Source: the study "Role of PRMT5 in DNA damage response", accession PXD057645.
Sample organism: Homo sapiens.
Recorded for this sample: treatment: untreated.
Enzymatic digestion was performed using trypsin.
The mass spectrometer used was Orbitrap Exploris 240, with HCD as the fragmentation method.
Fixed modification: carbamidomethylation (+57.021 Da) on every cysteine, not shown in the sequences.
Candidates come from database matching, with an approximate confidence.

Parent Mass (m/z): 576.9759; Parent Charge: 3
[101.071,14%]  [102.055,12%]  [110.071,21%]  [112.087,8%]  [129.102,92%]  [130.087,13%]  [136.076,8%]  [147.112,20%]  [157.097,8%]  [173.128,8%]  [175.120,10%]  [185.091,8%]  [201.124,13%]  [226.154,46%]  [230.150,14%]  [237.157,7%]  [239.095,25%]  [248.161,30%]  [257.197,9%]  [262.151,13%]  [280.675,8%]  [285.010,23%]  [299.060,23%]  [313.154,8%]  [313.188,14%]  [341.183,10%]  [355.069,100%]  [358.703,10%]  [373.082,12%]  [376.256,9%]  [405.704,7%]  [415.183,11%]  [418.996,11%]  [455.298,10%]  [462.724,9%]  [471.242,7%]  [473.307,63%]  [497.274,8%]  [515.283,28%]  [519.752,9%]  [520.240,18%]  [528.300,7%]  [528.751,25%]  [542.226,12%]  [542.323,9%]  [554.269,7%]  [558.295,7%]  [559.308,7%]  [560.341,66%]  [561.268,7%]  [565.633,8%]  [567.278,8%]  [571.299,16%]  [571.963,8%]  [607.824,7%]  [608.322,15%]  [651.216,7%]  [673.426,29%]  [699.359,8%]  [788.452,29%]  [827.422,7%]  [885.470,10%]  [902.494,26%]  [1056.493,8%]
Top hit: KKEEPSQNDISPKTK (near certain)
Elemental formula: C73H125N21O27; Monoisotopic mass: 1727.9054 Da; Error: +0.3 ppm; Matched intensity: 65%; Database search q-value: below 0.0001; Protein: Nucleolar RNA helicase 2 (DDX21, Q9NR30); Residues: 79-93; Measured neutral mass: 1727.906 Da; Order not shown by the fragments: P5-Q7
Fragment ions:
* 147.112 = y1
* 248.161 = y2
* 376.256 = y3
* 473.307 = y4
* 237.157 = y4++
* 560.341 = y5
* 280.675 = y5++
* 673.426 = y6
* 788.452 = y7
* 902.494 = y8
* 607.824 = y11++
* 257.197 = b2
* 129.102 = b2++
* 515.283 = b4
* 827.422 = b7
* 471.242 = b8++
* 1056.493 = b9
* 528.751 = b9++
* 130.087 = y1-NH3
* 230.150 = y2-H2O
* 455.298 = y4-H2O
* 885.470 = y8-NH3
* 497.274 = b4-H2O
* 341.183 = b6-H2O++
* 405.704 = b7-NH3++
* 462.724 = b8-NH3++
* 519.752 = b9-H2O++
* 520.240 = b9-NH3++
* 571.299 = p-NH3+++
* 157.097 = internal-PS-CO
* 173.128 = internal-IS-CO
* 185.091 = internal-PS
* 201.124 = internal-IS
* 226.154 = internal-PK
* 313.188 = internal-SPK
* 101.071 = imm(Q)
* 102.055 = imm(E)